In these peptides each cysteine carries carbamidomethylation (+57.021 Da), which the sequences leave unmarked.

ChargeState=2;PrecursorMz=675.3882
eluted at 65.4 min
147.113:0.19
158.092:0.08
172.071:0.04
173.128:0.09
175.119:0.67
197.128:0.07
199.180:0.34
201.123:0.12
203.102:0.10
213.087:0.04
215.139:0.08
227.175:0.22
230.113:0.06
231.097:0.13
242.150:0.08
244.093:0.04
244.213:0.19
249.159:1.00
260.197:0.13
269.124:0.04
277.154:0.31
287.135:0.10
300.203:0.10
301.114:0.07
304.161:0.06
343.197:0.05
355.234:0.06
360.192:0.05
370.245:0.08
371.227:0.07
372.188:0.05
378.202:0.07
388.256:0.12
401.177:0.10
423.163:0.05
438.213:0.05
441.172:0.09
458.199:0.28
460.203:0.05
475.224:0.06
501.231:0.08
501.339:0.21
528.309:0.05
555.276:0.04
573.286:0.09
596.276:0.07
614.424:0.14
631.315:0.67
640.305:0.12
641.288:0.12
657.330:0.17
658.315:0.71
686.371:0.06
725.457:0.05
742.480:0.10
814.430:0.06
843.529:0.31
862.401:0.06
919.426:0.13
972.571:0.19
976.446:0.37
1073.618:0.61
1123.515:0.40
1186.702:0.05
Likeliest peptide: YLTETQILQIK [99%]
Mods: none | Elemental formula: C62H104N14O19 | Neutral mass: 1348.762 Da | Order not fixed by the main ion series: none
Peaks accounted for:
- y1, 147.113
- a2, 249.159
- y2, 260.197
- b2, 277.154
- internal TQI, 343.197
- internal QIL, 355.234
- b3-H2O, 360.192
- y3-H2O, 370.245
- y3-NH3, 371.227
- b3, 378.202
- y3, 388.256
- internal TETQ, 460.203
- y4, 501.339
- y9-H2O++, 528.309
- y5, 614.424
- y6-NH3, 725.457
- y6, 742.480
- y7, 843.529
- y8, 972.571
- y9, 1073.618
- y10, 1186.702
Probable second peptide in the scan: ILFGGGFPEQER, 2+, precursor 675.34. Ions: y1 175.119, b2 227.175, y2 304.161, y5 658.315, y7 862.401, y8 919.426, y9 976.446, y10 1123.515

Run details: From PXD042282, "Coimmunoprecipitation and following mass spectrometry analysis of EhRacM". Biological source: Entamoeba histolytica HM-1:IMSS. Experimental condition: strain: HM-1:IMSS; material: trophozoites; genotype: empty vector (pEhEx-HA mock); treatment: DSP crosslinking; medium: BIS medium; extract: anti-HA co-immunoprecipitation eluate. Digestion: trypsin. Measured on Orbitrap Fusion Lumos.